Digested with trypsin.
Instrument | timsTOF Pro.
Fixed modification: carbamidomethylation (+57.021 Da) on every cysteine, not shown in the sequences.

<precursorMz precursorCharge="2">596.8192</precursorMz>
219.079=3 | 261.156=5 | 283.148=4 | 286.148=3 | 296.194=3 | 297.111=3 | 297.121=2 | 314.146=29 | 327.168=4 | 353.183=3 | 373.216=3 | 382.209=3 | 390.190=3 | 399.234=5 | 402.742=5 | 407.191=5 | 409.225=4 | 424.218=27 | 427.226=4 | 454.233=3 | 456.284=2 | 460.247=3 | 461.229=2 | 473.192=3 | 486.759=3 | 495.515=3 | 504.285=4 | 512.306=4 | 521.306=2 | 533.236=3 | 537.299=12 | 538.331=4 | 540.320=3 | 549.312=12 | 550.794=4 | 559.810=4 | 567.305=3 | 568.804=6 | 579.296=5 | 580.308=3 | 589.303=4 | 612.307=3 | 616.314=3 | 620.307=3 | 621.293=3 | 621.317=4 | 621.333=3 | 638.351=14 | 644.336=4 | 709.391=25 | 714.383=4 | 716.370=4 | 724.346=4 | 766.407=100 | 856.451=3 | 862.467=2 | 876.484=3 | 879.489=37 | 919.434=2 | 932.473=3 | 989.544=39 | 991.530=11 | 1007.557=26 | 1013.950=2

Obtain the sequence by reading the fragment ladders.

Since the precursor at m/z 596.8192 has charge 2+, its neutral mass is 1191.624 Da.

Start at 19.018 (water plus a proton) and follow the y series from the C-terminus:
y2 261.156: +242.138 = a gap consistent with E + L/I, or K + N
y3 424.218: +163.062 = Y
y4 537.299: +113.081 = L/I
y5 638.351: +101.052 = T
y6 709.391: +71.040 = A
y7 766.407: +57.016 = G
y8 879.489: +113.082 = L/I
y9 1007.557: +128.068 = Q
Last y -> MH+ (whole peptide): 185.07 = a gap consistent with A + N, or G + Q

b series, N-terminal residue first, counted from a proton (1.007):
b ion 314.146: +313.139 = residues not identified by this step
b ion 427.226: +113.080 = L/I
b ion 932.473: +505.247 = residues not identified by this step
From the final b ion to the full peptide (MH+, water subtracted): 242.15 = a gap consistent with K + N

These steps get as far as (185.07 Da)QLGATLY(242.138 Da), leaving the gaps open. L = Leu or Ile.

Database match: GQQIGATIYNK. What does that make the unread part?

Gap 185.07 -> GQ (185.080)
Gap 242.138 -> NK (242.138)
Calculated mass 1191.625 Da; observed 1191.624 Da.

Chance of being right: 99%
Marked peaks:
mz,ion
261.16,y2
286.15,a3
297.12,b3-NH3
314.15,b3
399.23,a4
407.19,y3-NH3
409.23,b4-H2O
424.22,y3
427.23,b4
504.29,y9^2
537.30,y4
621.32,y5-NH3
638.35,y5
709.39,y6
766.41,y7
862.47,y8-NH3
879.49,y8
932.47,b9
989.54,y9-H2O
1007.56,y9